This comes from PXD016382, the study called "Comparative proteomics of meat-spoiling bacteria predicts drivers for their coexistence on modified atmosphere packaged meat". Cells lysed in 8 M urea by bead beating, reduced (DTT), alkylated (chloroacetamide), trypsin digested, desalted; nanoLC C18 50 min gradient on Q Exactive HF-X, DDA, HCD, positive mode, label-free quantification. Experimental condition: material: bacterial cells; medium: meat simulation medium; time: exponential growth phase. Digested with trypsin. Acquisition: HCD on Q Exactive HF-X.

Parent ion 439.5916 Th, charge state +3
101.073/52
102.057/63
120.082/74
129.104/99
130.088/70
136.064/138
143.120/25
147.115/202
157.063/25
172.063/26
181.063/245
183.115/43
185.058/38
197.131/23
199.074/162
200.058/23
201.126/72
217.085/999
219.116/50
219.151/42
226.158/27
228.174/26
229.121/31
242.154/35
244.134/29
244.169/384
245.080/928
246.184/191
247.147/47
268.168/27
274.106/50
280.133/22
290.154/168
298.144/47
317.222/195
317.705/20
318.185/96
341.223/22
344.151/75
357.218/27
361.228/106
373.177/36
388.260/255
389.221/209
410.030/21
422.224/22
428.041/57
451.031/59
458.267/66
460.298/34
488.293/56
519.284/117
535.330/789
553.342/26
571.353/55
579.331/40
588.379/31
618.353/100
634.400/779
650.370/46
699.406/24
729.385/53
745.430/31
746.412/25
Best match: KDLTLQVSDAVK
Probability correct: 0.90
Theoretical neutral mass: 1315.7347 Da; Error: +13.8 ppm; Explained intensity: 17%; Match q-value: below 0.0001; From protein: ATP-dependent Clp protease ATP-binding subunit (KII88_08540, A0AB35G192); Residues: 637-648; Organism: Leuconostoc gelidum; Observed mass: 1315.753 Da; Stretches of unproven order: K1-D2, S8-D9
What each peak is:
| m/z | ion |
|---|---|
| 101.073 | imm(Q) |
| 129.104 | y(1)-H2O |
| 130.088 | y(1)-NH3 |
| 147.115 | y(1) |
| 228.174 | y(2)-H2O |
| 244.134 | b(2) |
| 246.184 | y(2) |
| 317.222 | y(3) |
| 357.218 | b(3) |
| 458.267 | b(4) |
| 519.284 | y(5) |
| 553.342 | b(5)-H2O |
| 571.353 | b(5) |
| 618.353 | y(6) |
| 699.406 | b(6) |
| 729.385 | y(7)-NH3 |
| 746.412 | y(7) |